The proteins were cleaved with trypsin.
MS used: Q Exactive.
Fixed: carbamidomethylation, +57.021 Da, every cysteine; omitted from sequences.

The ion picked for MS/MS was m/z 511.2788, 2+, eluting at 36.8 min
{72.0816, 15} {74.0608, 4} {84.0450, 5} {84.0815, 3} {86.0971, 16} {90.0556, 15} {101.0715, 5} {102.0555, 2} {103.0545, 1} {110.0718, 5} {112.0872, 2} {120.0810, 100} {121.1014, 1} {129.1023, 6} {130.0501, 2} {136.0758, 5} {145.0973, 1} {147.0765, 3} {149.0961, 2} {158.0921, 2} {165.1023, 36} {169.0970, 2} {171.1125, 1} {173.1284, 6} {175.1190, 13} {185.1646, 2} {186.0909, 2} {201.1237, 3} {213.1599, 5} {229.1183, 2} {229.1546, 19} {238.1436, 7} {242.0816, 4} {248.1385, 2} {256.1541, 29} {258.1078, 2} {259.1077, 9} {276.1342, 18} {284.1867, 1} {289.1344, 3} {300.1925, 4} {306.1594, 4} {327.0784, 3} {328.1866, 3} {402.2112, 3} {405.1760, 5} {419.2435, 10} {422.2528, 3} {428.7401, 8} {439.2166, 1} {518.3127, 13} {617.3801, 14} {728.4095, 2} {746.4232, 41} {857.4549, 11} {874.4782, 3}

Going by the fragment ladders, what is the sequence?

In neutral form, the 2+ precursor at m/z 511.2788 has a mass of 1020.543 Da.

The y series goes from the C-terminus, and its starting value is water plus a proton (19.018):
y1 175.1190: +156.1012 = R
y2 306.1594: +131.0404 = M
y3 419.2435: +113.0841 = L/I
y4 518.3127: +99.0692 = V
y5 617.3801: +99.0674 = V
y6 746.4232: +129.0431 = E
y7 874.4782: +128.0550 = Q
End of the y ladder to MH+: 147.07 = F

From a start of one proton (1.007), the b ions read from the N-terminal end:
b2 276.1342: +275.1269 = tentatively F + Q, or K + M(+15.99), order unknown
b3 405.1760: +129.0418 = E

The match is the peptide FQEVVLMR. Its calculated mass is 1020.543 Da. Note that the steps do not separate L from I.

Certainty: confident, 99%
Matched peaks:
175.1190,y1
306.1594,y2
419.2435,y3
518.3127,y4
617.3801,y5
746.4232,y6
874.4782,y7
276.1342,b2
405.1760,b3
158.0921,y1-NH3
289.1344,y2-NH3
728.4095,y6-H2O
857.4549,y7-NH3
428.7401,y7-H2O++
259.1077,b2-NH3
248.1385,a2
185.1646,internal VL-CO
201.1237,internal EV-CO
213.1599,internal VL
229.1183,internal EV
258.1078,internal QE
328.1866,internal EVV
72.0816,immonium V
84.0450,immonium E-H2O
86.0971,immonium L/I
101.0715,immonium Q
102.0555,immonium E
112.0872,immonium R-NH3
120.0810,immonium F